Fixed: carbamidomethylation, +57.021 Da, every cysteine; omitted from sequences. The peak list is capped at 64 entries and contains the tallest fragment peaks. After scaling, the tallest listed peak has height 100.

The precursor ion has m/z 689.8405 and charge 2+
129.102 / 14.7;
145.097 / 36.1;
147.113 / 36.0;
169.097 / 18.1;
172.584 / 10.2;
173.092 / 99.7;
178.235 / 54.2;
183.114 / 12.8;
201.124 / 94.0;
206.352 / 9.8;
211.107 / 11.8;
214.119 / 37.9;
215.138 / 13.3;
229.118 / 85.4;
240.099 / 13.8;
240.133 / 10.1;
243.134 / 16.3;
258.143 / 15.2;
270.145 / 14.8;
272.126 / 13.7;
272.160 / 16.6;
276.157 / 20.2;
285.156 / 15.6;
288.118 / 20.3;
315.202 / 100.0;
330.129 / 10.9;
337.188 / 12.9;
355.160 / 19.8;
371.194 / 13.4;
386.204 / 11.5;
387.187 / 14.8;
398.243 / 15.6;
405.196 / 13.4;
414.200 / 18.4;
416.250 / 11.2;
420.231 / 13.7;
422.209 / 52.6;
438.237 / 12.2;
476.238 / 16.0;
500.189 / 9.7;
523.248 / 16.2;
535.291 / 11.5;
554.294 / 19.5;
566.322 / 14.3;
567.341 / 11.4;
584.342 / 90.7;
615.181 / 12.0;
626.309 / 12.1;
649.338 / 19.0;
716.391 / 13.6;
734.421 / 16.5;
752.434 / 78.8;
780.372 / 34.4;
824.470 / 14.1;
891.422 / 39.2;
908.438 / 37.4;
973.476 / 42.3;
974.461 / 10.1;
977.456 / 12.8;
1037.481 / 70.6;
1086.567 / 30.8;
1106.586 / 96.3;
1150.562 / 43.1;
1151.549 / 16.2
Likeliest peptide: EVIEQMNIM(ox)QK (99%)
Mods: oxidation on M9; Chemical formula: C57H99N15O20S2; Theoretical neutral mass: 1377.6632 Da; Error: +2.3 ppm; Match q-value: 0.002; Order not shown by the fragments: E1-V2, M9-Q10
Identified fragments:
147.113 y1
422.209 y3
535.291 y4
649.338 y5
780.372 y6
908.438 y7
1037.481 y8
1150.562 y9
229.118 b2
129.102 y1-H2O
258.143 y2-NH3
891.422 y7-NH3
973.476 y8-CH4SO
1086.567 y9-CH4SO
211.107 b2-H2O
201.124 a2
371.194 internal IEQ

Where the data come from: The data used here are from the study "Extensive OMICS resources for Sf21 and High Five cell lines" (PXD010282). Species in the dataset: Spodoptera frugiperda and Trichoplusia ni. Conditions of this sample: strain: High Five; material: cells; extract: tryptic peptides, high pH reversed-phase prefractionated; method: MaxQuant Andromeda peak list, HCD FTMS. The digest was prepared with trypsin. Where isotope peaks gave a fragment's charge, it was converted to its singly charged m/z.